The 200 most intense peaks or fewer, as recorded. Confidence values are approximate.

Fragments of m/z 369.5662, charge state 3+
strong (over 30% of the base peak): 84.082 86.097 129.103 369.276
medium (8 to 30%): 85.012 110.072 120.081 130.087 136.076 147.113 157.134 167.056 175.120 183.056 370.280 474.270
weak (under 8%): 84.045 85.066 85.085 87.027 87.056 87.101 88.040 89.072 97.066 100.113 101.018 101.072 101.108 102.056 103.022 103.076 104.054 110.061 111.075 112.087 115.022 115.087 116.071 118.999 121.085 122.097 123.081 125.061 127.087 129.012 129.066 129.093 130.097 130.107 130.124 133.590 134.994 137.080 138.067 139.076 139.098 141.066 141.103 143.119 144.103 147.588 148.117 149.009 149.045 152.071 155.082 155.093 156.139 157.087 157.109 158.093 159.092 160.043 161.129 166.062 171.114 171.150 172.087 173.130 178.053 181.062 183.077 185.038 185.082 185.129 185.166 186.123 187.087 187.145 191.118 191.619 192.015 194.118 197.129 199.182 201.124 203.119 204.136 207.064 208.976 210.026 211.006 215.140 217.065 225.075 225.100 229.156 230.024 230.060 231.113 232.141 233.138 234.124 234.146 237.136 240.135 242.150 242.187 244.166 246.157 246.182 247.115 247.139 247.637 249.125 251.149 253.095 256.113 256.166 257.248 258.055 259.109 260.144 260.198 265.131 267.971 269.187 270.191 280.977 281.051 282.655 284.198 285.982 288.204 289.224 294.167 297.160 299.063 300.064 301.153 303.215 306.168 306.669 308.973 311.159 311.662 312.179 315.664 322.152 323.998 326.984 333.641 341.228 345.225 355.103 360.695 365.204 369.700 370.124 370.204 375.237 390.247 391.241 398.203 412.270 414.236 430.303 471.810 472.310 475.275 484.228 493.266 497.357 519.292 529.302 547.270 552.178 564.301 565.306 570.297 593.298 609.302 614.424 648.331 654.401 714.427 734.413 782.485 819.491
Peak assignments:
| m/z | ion |
|---|---|
| 86.097 | imm(L/I) |
| 129.103 | y1-H2O+ |
| 84.082 | imm(K-NH3) |
| 110.072 | imm(H) |
| 147.113 | y1+ |
| 130.087 | y1-NH3+ |
| 84.045 | imm(Q-NH3) |
| 139.076 | b2-NH3++ |
| 87.101 | imm(L/I) 13C |
| 260.198 | y2+ |
| 247.139 | b4++ |
| 101.072 | imm(Q) |
| 734.413 | b7+ |
| 112.087 | imm(R-NH3) |
| 564.301 | b5+ |
| 294.167 | b2+ |
| 282.655 | b5++ |
| 101.108 | imm(K) |
| 365.204 | b3+ |
| 130.107 | y1-H2O+ 13C |
| 430.303 | y4+ |
| 85.085 | imm(K-NH3) 13C |
| 493.266 | b4+ |
| 187.145 | y3++ |
| 284.198 | int(LGL) |
| 242.187 | y2-H2O+ |
| 242.150 | int(ALG) |
| 111.075 | imm(H) 13C |
| 147.588 | b2++ |
| 565.306 | b5+ 13C |
| 148.117 | y1+ 13C |
| 614.424 | y6+ |
| 547.270 | b5-NH3+ |
Suggested sequence: RHAQALGLLK (prob. 99%)
Modifications: none
Precursor error: +4.3 ppm
Taxon: Kuenenia stuttgartiensis

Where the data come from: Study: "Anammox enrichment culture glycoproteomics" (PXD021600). The study's record names Candidatus Kuenenia stuttgartensis and Candidatus Brocadia sapporoensis. Sample conditions: material: enrichment culture biomass. Protease used: trypsin. Instrument and fragmentation method: Q Exactive, HCD.